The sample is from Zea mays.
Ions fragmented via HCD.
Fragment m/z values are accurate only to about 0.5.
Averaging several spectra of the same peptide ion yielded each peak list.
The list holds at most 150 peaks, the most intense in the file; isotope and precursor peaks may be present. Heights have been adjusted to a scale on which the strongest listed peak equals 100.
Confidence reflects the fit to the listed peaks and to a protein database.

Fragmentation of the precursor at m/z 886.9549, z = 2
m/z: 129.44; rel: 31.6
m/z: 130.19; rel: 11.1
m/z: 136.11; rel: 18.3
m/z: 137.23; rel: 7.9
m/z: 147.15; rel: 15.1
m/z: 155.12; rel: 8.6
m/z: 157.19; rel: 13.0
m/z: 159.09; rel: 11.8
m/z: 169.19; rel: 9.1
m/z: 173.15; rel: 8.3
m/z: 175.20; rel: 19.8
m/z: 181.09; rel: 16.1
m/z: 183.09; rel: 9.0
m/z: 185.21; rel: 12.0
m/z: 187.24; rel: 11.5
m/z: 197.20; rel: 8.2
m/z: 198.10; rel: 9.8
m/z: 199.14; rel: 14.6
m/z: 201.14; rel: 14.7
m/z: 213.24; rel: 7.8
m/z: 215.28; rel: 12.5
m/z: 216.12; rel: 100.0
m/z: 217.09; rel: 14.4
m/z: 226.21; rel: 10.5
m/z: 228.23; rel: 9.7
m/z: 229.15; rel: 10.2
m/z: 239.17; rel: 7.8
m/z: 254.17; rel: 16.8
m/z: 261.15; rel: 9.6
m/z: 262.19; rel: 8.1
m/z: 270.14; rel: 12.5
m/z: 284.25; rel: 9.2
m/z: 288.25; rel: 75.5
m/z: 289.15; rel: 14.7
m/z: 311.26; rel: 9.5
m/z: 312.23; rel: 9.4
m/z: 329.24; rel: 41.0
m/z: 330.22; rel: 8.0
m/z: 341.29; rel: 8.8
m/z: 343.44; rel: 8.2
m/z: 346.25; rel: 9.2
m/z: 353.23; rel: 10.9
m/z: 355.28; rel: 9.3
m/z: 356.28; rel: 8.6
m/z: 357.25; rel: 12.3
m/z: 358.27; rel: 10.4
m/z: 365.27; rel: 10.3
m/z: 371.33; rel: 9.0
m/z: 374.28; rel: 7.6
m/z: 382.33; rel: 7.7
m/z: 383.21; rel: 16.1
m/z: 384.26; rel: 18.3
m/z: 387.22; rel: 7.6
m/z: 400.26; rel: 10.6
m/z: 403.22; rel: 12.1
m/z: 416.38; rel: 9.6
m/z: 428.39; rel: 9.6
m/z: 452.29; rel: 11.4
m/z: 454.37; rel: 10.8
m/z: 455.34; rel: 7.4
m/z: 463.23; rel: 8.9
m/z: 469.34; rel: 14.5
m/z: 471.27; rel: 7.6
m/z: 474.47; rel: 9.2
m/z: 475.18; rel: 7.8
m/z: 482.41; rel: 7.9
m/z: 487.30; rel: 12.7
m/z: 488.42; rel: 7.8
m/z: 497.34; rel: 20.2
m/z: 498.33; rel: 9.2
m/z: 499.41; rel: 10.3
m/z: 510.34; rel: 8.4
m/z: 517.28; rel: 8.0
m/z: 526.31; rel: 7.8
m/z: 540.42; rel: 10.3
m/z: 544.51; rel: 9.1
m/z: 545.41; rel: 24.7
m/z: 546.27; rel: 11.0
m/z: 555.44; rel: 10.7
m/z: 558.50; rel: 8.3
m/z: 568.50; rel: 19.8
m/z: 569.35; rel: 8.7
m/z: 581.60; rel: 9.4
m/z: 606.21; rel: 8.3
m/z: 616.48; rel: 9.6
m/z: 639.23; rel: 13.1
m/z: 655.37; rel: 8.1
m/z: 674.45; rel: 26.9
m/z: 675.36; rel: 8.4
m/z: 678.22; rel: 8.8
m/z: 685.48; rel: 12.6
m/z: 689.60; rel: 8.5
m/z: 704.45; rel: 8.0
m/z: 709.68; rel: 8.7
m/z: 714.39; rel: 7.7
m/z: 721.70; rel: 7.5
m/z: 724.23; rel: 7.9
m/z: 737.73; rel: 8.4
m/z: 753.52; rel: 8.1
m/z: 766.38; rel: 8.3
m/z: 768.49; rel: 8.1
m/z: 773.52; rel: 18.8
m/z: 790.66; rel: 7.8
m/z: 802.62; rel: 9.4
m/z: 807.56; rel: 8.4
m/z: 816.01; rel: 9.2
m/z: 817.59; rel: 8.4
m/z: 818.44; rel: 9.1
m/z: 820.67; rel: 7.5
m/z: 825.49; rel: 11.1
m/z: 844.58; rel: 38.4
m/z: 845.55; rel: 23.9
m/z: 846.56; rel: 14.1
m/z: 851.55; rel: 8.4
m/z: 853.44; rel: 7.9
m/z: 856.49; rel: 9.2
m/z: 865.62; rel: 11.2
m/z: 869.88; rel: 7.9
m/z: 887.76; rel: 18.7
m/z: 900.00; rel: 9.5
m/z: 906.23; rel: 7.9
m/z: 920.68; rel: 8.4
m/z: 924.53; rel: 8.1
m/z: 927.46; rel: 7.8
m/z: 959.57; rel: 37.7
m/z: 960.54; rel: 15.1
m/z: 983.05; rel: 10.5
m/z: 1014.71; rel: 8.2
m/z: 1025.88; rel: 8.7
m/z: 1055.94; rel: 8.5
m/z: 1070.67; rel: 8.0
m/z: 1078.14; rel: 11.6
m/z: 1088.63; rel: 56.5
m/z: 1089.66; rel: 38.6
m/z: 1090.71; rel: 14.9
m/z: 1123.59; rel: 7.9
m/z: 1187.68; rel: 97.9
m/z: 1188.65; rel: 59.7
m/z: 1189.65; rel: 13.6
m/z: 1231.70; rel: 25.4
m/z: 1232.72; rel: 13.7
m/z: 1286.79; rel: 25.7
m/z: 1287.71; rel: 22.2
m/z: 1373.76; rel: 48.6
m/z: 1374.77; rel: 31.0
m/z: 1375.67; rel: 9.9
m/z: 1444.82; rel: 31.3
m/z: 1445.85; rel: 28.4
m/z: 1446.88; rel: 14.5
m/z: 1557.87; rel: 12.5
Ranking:
* SQIASVVEDAVEAADLR 0.99
PTMs: none | Formula: C74H125N21O29 | Calculated monoisotopic mass: 1771.8952 Da | Share of listed intensity explained: 47% | Bond coverage: 15 of 16
Peaks accounted for:
  157.19 y1-H2O+
  175.20 y1+
  198.10 b2-H2O+
  199.14 b2-NH3+
  216.12 b2+
  288.25 y2+
  311.26 b3-H2O+
  329.24 b3+
  382.33 b4-H2O+
  383.21 b4-NH3+
  400.26 b4+
  403.22 y3+
  469.34 b5-H2O+
  474.47 y4+
  487.30 b5+
  545.41 y5+
  546.27 y5+ isotope
  558.50 a6+
  674.45 y6+
  675.36 y6+ isotope
  685.48 b7+
  773.52 y7+
  844.58 y8+
  845.55 y8+ isotope
  959.57 y9+
  960.54 y9+ isotope
  1070.67 y10-H2O+
  1088.63 y10+
  1089.66 y10+ isotope
  1187.68 y11+
  1188.65 y11+ isotope
  1286.79 y12+
  1287.71 y12+ isotope
  1373.76 y13+
  1374.77 y13+ isotope
  1444.82 y14+
  1445.85 y14+ isotope
  1557.87 y15+